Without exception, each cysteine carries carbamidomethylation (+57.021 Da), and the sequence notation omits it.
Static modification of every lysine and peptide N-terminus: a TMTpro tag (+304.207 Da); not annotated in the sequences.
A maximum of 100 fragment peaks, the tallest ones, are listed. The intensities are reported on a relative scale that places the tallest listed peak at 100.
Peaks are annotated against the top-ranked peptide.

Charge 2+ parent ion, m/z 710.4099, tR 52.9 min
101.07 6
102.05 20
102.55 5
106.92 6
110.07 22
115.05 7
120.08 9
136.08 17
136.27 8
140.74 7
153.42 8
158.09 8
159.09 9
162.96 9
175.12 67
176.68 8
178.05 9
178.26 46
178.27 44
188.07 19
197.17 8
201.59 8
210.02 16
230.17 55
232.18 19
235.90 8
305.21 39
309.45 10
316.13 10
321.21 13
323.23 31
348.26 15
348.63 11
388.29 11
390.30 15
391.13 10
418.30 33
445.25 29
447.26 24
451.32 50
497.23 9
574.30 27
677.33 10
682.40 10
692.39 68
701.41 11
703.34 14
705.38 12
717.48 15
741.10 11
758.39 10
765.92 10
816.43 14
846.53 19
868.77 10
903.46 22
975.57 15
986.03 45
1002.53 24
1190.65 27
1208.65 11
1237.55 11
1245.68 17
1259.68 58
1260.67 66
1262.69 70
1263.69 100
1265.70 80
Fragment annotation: 175.12 -> y1 | 445.25 -> y4 | 574.30 -> y5 | 703.34 -> y6 | 816.43 -> y7 | 903.46 -> y8 | 1002.53 -> y9 | 418.30 -> b1 | 717.48 -> b4 | 846.53 -> b5 | 975.57 -> b6 | 1245.68 -> b9 | 158.09 -> y1-NH3 | 390.30 -> a1 | 701.41 -> p-H2O(2+) | 101.07 -> imm. Q | 102.05 -> imm. E | 305.21 -> intact tag
Best candidate: LVSLEEAQAR
Match confidence: firm, 99%
Modified residues: only the fixed ones
Chemical formula: C55[13C]7H107N15[15N]2O20
Explained intensity: 26%
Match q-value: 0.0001
From protein: Rho GTPase-activating protein 31 (Arhgap31, A6X8Z5)
Precursor neutral mass: 1418.805 Da
Residues the ladder does not order: A7-A9

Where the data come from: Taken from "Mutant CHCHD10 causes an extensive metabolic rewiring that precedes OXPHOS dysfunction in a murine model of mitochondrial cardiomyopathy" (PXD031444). The material is from Mus musculus. The sample: material: heart. Protease: trypsin. The measurements used Orbitrap Fusion Lumos as the mass spectrometer and HCD for fragmentation.